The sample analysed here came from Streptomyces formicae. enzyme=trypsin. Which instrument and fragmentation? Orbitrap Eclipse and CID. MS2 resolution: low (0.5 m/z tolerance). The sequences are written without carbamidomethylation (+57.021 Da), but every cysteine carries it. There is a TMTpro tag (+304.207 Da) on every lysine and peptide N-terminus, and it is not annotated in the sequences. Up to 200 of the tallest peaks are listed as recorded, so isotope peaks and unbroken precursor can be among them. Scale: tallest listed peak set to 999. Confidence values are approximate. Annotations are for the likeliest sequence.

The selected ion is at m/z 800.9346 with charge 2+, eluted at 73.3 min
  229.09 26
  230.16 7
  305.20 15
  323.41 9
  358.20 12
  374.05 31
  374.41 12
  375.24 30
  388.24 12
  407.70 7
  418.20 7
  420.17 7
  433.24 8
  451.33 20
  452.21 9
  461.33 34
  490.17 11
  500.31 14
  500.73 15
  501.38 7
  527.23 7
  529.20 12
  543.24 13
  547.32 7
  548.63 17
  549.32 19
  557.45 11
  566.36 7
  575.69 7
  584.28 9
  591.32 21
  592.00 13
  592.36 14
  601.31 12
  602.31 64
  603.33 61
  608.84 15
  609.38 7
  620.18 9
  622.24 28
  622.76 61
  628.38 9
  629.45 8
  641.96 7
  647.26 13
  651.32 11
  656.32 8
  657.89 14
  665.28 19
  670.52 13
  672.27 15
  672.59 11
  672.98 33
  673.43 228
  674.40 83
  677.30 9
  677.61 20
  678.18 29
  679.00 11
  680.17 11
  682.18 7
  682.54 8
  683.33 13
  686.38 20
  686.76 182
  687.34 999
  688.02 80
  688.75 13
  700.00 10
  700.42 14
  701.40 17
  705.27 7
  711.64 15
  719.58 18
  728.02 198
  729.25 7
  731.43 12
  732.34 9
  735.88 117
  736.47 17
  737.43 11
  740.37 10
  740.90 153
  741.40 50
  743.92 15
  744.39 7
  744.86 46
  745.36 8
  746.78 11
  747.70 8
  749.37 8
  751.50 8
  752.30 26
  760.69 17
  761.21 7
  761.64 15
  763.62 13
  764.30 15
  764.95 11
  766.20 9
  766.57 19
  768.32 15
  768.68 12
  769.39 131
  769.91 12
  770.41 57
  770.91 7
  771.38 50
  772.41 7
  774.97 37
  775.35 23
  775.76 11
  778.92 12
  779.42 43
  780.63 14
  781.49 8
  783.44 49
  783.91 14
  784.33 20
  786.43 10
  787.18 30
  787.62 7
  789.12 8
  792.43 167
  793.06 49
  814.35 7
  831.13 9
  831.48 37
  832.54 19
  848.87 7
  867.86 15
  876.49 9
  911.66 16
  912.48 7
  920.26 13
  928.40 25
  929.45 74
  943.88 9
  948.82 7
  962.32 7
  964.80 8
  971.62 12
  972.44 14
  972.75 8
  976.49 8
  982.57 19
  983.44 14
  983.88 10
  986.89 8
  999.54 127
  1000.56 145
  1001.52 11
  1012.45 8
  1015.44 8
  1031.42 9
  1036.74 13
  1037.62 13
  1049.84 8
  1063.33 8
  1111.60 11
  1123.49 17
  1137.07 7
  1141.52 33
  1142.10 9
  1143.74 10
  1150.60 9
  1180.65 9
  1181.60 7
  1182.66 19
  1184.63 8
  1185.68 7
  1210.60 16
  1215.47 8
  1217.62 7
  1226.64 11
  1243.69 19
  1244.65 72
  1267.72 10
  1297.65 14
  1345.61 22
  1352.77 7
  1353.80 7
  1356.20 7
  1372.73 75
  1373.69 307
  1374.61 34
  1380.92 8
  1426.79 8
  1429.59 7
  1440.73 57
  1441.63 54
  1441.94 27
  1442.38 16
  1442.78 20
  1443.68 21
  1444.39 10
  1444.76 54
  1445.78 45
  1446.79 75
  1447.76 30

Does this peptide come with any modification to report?
No, none.

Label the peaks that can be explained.
229.09 (y2 +PL); 602.31 (y5 +PFE); 461.33 (b1 +R); 831.48 (b5); 999.54 (b7 +PA); 1372.73 (b10 +PFE); 687.34 (b10^2); 735.88 (b11^2 +P); 673.43 (b3 or y6); 832.54 (b5+i)

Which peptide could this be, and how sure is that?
{"RPDGTPAPFEPL": "99%"}

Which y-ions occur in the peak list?
y2 and y5.

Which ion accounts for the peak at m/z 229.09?
m/z 229.09 is y2: the last 2 residues (PL), charge 1+.

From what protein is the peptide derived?
Xylose isomerase-like TIM barrel domain-containing protein (KY5_6940, A0A291QK58), residues 252 to 263.

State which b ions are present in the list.
b1, b5, b7, b10 and b11.